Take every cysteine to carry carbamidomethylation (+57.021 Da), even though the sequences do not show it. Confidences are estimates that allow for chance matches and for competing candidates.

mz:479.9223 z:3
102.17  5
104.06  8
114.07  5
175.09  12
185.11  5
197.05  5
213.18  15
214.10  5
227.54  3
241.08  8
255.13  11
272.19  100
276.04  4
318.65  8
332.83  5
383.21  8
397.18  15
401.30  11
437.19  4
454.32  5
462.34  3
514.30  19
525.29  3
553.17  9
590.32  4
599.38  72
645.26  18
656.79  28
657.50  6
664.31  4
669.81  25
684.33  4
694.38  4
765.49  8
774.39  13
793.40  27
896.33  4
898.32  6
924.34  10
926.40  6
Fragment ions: 175.09 (y1 +R); 272.19 (y2 +P); 774.39 (y6); 664.31 (b6); 332.83 (b6^2); 765.49 (b7 +T); 255.13 (y2-17)
Suggested sequence: (-17.03)-QDLPKVTLCQPR
Confidence in the match: 99%
PTMs: cyclisation to pyroglutamate on the N-terminus | Calculated mass: 1436.7446 Da | Error: +0.3 ppm | Intensity explained: 30%

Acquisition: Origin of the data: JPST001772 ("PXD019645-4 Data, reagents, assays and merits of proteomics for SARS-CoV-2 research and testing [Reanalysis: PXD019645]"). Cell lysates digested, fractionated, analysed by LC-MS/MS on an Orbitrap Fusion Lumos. The sample was digested using trypsin. Analysis was carried out on Orbitrap Fusion Lumos. Low-resolution MS/MS; allow 0.5 m/z on fragment masses.